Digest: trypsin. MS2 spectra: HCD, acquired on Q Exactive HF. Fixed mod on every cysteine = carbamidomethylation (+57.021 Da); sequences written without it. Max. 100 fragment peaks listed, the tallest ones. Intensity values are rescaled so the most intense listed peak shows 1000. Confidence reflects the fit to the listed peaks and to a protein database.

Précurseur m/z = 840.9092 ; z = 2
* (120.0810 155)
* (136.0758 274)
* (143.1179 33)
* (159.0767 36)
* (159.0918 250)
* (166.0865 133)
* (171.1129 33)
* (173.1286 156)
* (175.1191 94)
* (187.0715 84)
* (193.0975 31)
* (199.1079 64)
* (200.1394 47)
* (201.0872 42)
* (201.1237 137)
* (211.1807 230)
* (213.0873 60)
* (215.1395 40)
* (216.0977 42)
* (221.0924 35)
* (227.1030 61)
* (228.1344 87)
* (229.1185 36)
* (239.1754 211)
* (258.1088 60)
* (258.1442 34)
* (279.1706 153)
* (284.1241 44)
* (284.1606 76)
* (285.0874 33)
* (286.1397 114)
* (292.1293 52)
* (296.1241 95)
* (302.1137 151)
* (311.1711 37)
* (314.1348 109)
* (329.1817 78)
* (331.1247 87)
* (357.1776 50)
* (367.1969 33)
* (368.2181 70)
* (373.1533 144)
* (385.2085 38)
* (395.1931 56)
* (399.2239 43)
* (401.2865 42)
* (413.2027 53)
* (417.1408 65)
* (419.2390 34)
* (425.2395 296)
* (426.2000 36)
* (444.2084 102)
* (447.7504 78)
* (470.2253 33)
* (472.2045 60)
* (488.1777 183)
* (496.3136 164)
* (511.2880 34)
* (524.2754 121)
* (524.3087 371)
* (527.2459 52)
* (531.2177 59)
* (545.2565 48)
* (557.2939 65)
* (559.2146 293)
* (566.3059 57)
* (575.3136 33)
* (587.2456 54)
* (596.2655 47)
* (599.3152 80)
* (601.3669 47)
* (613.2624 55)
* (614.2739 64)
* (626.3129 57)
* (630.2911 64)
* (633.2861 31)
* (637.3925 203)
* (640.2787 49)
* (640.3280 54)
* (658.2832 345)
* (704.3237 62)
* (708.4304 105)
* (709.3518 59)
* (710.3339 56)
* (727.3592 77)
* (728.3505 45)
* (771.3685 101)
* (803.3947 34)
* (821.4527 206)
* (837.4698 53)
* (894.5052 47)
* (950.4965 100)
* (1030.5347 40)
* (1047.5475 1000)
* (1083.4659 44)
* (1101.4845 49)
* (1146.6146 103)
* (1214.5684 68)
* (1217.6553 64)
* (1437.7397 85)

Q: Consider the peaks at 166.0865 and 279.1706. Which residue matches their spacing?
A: Peak-to-peak difference 113.0841; matches leucine or isoleucine (L/I), residue mass 113.0841.

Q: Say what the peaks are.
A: 166.0865 = y1, 279.1706 = y2, 187.0715 = b2, 373.1533 = b3, 488.1777 = b4, 559.2146 = b5, 658.2832 = b6, 771.3685 = b7, 1101.4845 = b10, 1214.5684 = b11, 640.2787 = b6-H2O, 1083.4659 = b10-H2O, 159.0767 = a2, 531.2177 = a5, 630.2911 = a6, 286.1397 = DAV internal, 311.1711 = TNL-H2O internal, 329.1817 = TNL internal, 331.1247 = DTN internal, 399.2239 = DAVI internal, 417.1408 = DWD internal, 444.2084 = IDTN internal, 120.0810 = F immonium, 159.0918 = W immonium

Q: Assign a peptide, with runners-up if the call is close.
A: ADWDAVIDTNLTSLF
How sure: confident
Could also be: -

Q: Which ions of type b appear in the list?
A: b2, b3, b4, b5, b6, b7, b10 and b11.

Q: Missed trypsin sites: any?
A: No.

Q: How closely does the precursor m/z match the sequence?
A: Calculated m/z 840.9094 implies an error of -0.2 ppm.